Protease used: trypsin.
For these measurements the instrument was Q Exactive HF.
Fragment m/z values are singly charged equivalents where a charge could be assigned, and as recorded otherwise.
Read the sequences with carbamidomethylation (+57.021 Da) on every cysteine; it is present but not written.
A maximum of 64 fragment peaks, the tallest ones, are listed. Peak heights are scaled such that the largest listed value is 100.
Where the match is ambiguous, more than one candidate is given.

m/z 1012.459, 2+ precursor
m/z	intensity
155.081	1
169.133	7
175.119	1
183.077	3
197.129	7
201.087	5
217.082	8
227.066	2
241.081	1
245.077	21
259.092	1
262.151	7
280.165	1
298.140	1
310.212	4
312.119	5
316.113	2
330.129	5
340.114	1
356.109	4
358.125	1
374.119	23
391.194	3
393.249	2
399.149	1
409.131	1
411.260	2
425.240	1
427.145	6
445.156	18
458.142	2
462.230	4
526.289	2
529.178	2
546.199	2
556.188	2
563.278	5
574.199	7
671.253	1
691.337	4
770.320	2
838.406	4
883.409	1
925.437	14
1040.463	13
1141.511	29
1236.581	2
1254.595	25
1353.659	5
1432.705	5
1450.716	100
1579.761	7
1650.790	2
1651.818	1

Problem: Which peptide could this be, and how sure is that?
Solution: DEEAEPVLTDSFQTAESR
Confidence: 0.99

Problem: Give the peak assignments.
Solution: 1450.716 y13 | 1141.511 y10 | 1254.595 y11 | 374.119 b3 | 245.077 b2 | 445.156 b4 | 925.437 y8 | 1040.463 y9 | 217.082 a2 | 197.129 internal PV | 574.199 b5 | 169.133 internal PV-CO | 262.151 y2 | 1579.761 y14 | 427.145 b4-H2O | 312.119 internal EEA-H2O | 201.087 internal EA | 563.278 y5 | 1432.705 y13-H2O | 330.129 internal EEA | 1353.659 y12 | 691.337 y6 | 356.109 b3-H2O | 838.406 y7 | 462.230 y4 | 310.212 internal PVL | 391.194 y3 | 183.077 internal EA-H2O | 526.289 internal PVLTD | 770.320 b7 | 556.188 b5-H2O | 411.260 internal PVLT | 1236.581 y11-H2O | 227.066 b2-H2O | 1650.790 y15 | 259.092 internal EE | 298.140 internal AEP | 175.119 y1 | 883.409 b8 | 671.253 b6 | 241.081 internal EE-H2O

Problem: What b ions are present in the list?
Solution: b2, b3, b4, b5, b6, b7 and b8.